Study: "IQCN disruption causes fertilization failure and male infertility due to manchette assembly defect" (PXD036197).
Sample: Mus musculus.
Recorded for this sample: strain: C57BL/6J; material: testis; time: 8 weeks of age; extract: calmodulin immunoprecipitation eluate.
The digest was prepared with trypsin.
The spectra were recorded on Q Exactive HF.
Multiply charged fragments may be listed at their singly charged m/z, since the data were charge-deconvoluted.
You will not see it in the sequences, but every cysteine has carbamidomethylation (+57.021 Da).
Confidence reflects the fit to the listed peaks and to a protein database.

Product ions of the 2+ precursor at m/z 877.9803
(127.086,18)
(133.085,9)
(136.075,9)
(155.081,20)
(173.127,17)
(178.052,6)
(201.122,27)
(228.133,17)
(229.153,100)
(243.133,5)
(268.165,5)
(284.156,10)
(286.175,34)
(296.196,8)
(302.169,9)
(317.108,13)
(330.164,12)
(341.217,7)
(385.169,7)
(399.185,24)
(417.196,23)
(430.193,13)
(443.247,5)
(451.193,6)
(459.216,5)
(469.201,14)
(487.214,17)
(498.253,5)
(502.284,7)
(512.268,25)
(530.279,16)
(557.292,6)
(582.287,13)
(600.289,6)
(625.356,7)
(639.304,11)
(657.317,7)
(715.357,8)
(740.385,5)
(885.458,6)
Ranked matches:
  SITDIINIGIGGSDLGPL, 0.90
Elemental formula: C77H131N19O27 | Calculated monoisotopic mass: 1753.9462 Da | Error: -0.1 ppm | Share of listed intensity explained: 74% | Bonds covered: 8 of 17 | Neutral mass: 1753.946 Da
Labelled peaks: [(229.153, "y2"), (286.175, "y3"), (715.357, "y8"), (885.458, "y10"), (201.122, "b2"), (302.169, "b3"), (417.196, "b4"), (530.279, "b5"), (268.165, "y3-H2O"), (284.156, "b3-H2O"), (399.185, "b4-H2O"), (512.268, "b5-H2O"), (625.356, "b6-H2O"), (740.385, "b7-NH3"), (173.127, "a2"), (502.284, "a5"), (127.086, "internal GP-CO"), (155.081, "internal GP"), (228.133, "internal IN"), (317.108, "internal GGSD"), (330.164, "internal ITD"), (341.217, "internal IIN"), (443.247, "internal ITDI")]